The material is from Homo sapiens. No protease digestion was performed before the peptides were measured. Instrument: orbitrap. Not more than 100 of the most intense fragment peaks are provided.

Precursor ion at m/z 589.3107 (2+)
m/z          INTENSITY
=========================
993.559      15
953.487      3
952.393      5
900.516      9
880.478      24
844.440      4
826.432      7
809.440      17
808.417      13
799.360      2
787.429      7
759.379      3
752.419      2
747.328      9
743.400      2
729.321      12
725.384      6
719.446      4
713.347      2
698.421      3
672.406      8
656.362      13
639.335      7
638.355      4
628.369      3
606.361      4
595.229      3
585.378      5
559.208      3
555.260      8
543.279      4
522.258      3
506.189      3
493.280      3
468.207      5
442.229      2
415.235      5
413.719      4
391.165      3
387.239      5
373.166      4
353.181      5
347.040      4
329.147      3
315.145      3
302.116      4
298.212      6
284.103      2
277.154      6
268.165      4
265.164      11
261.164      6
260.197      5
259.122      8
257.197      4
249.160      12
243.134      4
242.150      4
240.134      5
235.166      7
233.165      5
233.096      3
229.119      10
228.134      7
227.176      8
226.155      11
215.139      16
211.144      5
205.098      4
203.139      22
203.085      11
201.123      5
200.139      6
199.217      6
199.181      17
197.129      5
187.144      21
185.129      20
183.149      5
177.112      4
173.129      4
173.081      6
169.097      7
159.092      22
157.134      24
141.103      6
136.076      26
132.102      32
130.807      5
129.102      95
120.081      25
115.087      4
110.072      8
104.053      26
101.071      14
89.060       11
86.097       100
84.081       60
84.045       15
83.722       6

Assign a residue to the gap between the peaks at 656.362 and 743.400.
They sit 87.038 apart, and that matches serine (S) (residue mass 87.032).

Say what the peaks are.
* 132.102 = y1
* 203.139 = y2
* 522.258 = y5
* 215.139 = b2
* 543.279 = b5
* 656.362 = b6
* 743.400 = b7
* 844.440 = b8
* 185.129 = y2-H2O
* 197.129 = b2-H2O
* 638.355 = b6-H2O
* 639.335 = b6-NH3
* 725.384 = b7-H2O
* 826.432 = b8-H2O
* 187.144 = a2
* 628.369 = a6
* 329.147 = int(VDN)
* 391.165 = int(STMA)
* 442.229 = int(LVDN)
* 86.097 = Imm-L/I
* 104.053 = Imm-M

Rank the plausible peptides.
TLVDNISTMAL
Reliability: 0.99

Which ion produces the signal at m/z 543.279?
The annotation at m/z 543.279 is b5, which stands for the first 5 residues (TLVDN), charge 1+.

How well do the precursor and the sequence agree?
Calculation gives m/z 589.3103, hence an error of +0.7 ppm.

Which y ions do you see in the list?
y1, y2 and y5.